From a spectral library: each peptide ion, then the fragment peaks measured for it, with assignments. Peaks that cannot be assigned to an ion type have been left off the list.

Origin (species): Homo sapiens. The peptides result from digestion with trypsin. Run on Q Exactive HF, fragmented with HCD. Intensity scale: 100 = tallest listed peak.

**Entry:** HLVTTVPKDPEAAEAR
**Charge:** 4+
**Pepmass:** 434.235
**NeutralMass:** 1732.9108
m/z,intensidade,atribuição
129.1117,5,R immonium
143.0814,4,int. AA
158.0926,5,y1-NH3
173.0921,5,int. EA-CO
175.1193,28,y1
201.0877,4,int. EA
223.1556,40,a2
226.1550,36,int. PK
227.1019,6,int. PE
229.1294,5,y2-NH3
244.1284,4,int. KD
246.1560,53,y2
251.1500,69,b2
272.1242,14,int. EAA
298.1401,5,int. PEA
332.2071,26,b3-H2O
341.1823,41,int. PKD
350.2180,27,b3
357.1880,4,y3-H2O
363.1841,4,y7-H2O^2
372.1867,4,y7^2
375.1983,33,y3
446.2328,34,y4
517.2755,43,y5
534.3032,47,b5-H2O
542.2735,18,y10^2
552.3134,20,b5
567.2772,17,int. PKDPE
628.3021,6,y6-H2O
633.3771,4,b6-H2O
646.3175,4,y6
651.3820,6,b6
743.3706,100,y7
858.3967,32,y8
986.4969,4,y9
ID confidence: very high

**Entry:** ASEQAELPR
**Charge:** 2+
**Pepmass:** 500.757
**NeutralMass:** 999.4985
m/z,intensidade,atribuição
70.0651,71,P immonium
84.0444,35,E-H2O immonium
86.0963,59,L/I immonium
101.0708,29,Q immonium
102.0549,63,E immonium
131.0814,28,a2
141.0657,19,b2-H2O
158.0921,5,y1-NH3
159.0761,31,b2
175.1190,35,y1
189.0870,20,int. SE-CO
199.0707,17,int. SE-H2O
201.0864,12,int. AE
217.0810,15,int. SE
240.0977,23,int. EQ-H2O
255.1450,25,y2-NH3
258.1076,10,int. EQ
270.1093,20,b3-H2O
272.1715,69,y2
345.1396,5,int. SEQ
348.1945,19,y6-H2O^2
385.2549,47,y3
496.2865,5,y4-H2O
514.2976,50,y4
585.3356,100,y5
695.3798,6,y6-H2O
696.3713,21,y6-NH3
713.3928,48,y6
824.4255,10,y7-H2O
842.4399,31,y7
ID confidence: very high

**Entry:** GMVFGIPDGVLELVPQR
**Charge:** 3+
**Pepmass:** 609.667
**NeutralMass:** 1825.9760
m/z,intensidade,atribuição
161.0744,22,a2
175.1189,23,y1
185.0918,3,int. PD-CO
189.0692,41,b2
200.6189,12,y3^2
213.0868,10,int. PD
219.1485,6,int. VF-CO
226.1178,7,int. PQ
247.1426,5,int. VF
270.1083,22,int. PDG
272.1231,3,int. DGV
288.1384,16,b3
303.1769,2,y2
304.1662,8,int. VFG
369.1763,21,int. PDGV
383.2025,20,y3-NH3
400.2299,100,y3
482.2610,11,int. PDGVL
492.2267,7,b5
499.2985,45,y4
577.3146,7,a6
587.2999,2,b6-H2O
605.3124,9,b6
611.3047,14,int. PDGVLE
611.8400,6,y11^2
612.3857,57,y5
723.4144,5,y6-H2O
724.3953,9,y6-NH3
741.4252,59,y6
854.5097,55,y7
874.4055,3,b9
1010.5970,14,y9
1125.6237,10,y10
1222.6735,16,y11
ID confidence: very high

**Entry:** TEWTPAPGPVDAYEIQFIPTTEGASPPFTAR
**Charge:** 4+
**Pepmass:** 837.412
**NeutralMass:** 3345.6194
m/z,intensidade,atribuição
231.0959,21,b2
242.1495,11,int. IQ
248.1392,4,int. QF-CO
276.1342,10,int. QF
282.1444,14,int. SPP
288.1312,9,int. WT
293.1125,9,int. YE
296.1662,8,y5^2
344.6916,40,y6^2
351.2033,11,int. PGPV
389.2187,12,int. IQF
417.1743,18,b3
429.1996,8,int. PTTE
456.2232,4,int. WTPA
466.2285,21,int. PGPVD
486.2161,7,int. PTTEG
494.2695,6,y4
500.2141,7,b4-H2O
518.2200,32,b4
537.2655,6,int. PGPVDA
557.2569,10,int. PTTEGA
591.3242,37,y5
657.3333,6,y13-H2O^2
666.3323,24,y13^2
668.3032,10,b6-H2O
671.3546,7,y6-NH3
686.3118,21,b6
688.3775,100,y6
775.4095,55,y7
840.3954,6,b8
846.4453,15,y8
903.4692,56,y9
1032.5055,20,y10
1115.5654,3,y11-H2O
1133.5529,18,y11
1217.5818,9,y12-NH3
1222.5692,10,b12
1234.6099,10,y12
1313.6458,13,y13-H2O
1331.6609,84,y13
1385.6564,10,b13
1386.6599,10,b13 M+1
1514.6740,12,b14
ID confidence: very high

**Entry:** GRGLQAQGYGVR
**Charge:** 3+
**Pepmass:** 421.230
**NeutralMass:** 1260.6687
m/z,intensidade,atribuição
101.0705,26,Q immonium
112.0878,10,R-NH3 immonium
136.0758,37,Y immonium
158.0921,15,y1-NH3
175.1198,47,y1
331.2079,35,y3
384.2342,13,b4
494.2716,26,y4
512.2904,41,b5
551.2946,100,y5
555.3335,14,a6
583.3281,23,b6
662.3253,36,y6-NH3
679.3497,8,y6
ID confidence: very high

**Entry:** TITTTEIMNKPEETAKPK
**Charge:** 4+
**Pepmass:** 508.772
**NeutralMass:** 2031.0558
m/z,intensidade,atribuição
147.1126,21,y1
187.1442,100,a2
215.1393,24,b2
226.1547,11,y2-H2O
244.1654,32,y2
344.1842,8,int. TEI
356.1436,4,int. PEE
450.2443,7,y8^2
514.2929,8,y9^2
528.2302,4,int. PEETA
571.3121,9,y10^2
636.8403,14,y11^2
656.3272,15,int. PEETAK
693.3777,15,y12^2
748.8893,5,y13-H2O^2
784.4069,4,y7-H2O
802.4218,9,y7
808.4172,7,y14^2
899.4819,52,y8
1141.6232,7,y10
ID confidence: very high